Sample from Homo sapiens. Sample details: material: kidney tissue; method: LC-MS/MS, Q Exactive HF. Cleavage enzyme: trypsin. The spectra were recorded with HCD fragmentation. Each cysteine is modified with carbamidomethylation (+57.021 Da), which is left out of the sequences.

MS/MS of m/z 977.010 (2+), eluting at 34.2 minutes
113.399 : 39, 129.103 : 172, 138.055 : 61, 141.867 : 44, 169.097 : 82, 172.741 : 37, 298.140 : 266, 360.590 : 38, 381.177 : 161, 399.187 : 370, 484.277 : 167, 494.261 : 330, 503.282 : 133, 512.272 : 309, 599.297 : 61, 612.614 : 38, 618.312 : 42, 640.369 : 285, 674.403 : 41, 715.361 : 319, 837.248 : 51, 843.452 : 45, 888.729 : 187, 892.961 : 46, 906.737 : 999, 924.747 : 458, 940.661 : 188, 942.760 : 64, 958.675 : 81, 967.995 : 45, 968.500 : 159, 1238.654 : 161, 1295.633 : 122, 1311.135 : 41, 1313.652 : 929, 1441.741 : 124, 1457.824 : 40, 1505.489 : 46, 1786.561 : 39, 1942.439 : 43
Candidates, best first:
1. PAETLKPMGNAKPDENLK: 99%
Explained intensity: 63% | Bond coverage: 9 of 17 | Taxon: Homo sapiens
Explained peaks: 503.282 = y4 | 618.312 = y5 +D | 715.361 = y6 +P | 843.452 = y7 +K | 1313.652 = y12 | 1441.741 = y13 +K | 892.961 = y16(2+) +ETL | 169.097 = b2 +PA | 298.140 = b3 +E | 399.187 = b4 +T | 512.272 = b5 +L | 640.369 = b6 +K | 1238.654 = b12 | 129.103 = y1-H2O | 1295.633 = y12-H2O | 381.177 = b4-H2O | 494.261 = b5-H2O | 484.277 = a5 | 967.995 = precursor-H2O(2+) | 968.500 = precursor-NH3(2+) | 599.297 = int. PMGNAK